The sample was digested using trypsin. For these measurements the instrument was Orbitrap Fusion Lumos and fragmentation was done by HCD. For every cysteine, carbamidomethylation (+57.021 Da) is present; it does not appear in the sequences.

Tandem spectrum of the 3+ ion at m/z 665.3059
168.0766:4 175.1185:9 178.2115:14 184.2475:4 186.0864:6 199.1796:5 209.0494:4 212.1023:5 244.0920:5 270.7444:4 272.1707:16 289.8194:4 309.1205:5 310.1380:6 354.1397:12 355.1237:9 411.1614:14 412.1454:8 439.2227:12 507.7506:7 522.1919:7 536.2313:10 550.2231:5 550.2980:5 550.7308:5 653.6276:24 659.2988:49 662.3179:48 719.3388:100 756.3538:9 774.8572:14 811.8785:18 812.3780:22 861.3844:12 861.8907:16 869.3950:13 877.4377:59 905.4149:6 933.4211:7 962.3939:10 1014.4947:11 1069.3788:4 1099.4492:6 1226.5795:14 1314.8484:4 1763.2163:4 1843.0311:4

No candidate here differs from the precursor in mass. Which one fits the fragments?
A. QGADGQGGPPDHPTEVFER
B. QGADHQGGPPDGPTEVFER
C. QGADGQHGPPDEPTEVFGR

Option A, QGADGQGGPPDHPTEVFER.

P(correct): 0.99
Fragment ions: 175.1185 (y1), 550.2980 (y4), 877.4377 (y7), 439.2227 (y7²⁺), 1014.4947 (y8), 507.7506 (y8²⁺), 1226.5795 (y10), 662.3179 (y11²⁺), 719.3388 (y13²⁺), 811.8785 (y15²⁺), 869.3950 (y16²⁺), 933.4211 (y18²⁺), 186.0864 (b2), 774.8572 (y14-NH3²⁺), 168.0766 (b2-H2O), 354.1397 (b4-H2O), 355.1237 (b4-NH3), 411.1614 (b5-H2O), 412.1454 (b5-NH3), 962.3939 (b11-H2O), 1099.4492 (b12-H2O), 659.2988 (precursor-H2O³⁺), 212.1023 (int. GGP), 244.0920 (int. GAD), 310.1380 (int. PPD), 812.3780 (y15²⁺+i)